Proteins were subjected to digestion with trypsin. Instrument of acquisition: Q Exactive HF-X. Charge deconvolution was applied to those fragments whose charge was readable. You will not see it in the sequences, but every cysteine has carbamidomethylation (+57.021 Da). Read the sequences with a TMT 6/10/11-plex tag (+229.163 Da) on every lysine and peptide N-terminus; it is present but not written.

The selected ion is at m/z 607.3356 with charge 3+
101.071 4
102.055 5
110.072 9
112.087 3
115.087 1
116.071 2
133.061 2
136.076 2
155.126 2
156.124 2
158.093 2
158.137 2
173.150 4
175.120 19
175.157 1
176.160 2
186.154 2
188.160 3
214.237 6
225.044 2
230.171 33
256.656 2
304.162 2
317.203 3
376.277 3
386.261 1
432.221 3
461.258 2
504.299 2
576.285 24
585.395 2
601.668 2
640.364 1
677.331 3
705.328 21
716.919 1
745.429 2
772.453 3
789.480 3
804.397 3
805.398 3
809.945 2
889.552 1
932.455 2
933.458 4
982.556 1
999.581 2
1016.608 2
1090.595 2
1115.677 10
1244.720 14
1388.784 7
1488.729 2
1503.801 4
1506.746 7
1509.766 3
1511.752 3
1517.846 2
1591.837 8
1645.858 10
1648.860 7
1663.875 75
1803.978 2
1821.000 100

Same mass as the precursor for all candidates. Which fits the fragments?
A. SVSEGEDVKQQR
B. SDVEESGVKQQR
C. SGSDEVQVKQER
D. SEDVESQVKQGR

C - SGSDEVQVKQER. Ion matches (b and y): 5 for A, 7 for B, 15 for C and 4 for D.

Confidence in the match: almost certain
Fragment matches: 175.120 = y1; 304.162 = y2; 432.221 = y3; 789.480 = y4; 1016.608 = y6; 1115.677 = y7; 1244.720 = y8; 1503.801 = y11; 317.203 = b1; 461.258 = b3; 576.285 = b4; 705.328 = b5; 804.397 = b6; 932.455 = b7; 1388.784 = b9; 158.093 = y1-NH3; 772.453 = y4-NH3; 999.581 = y6-NH3; 677.331 = a5; 585.395 = internal QVK; 101.071 = Imm-Q; 102.055 = Imm-E; 112.087 = Imm-R-NH3; 230.171 = cleaved tag; 805.398 = b6 M+1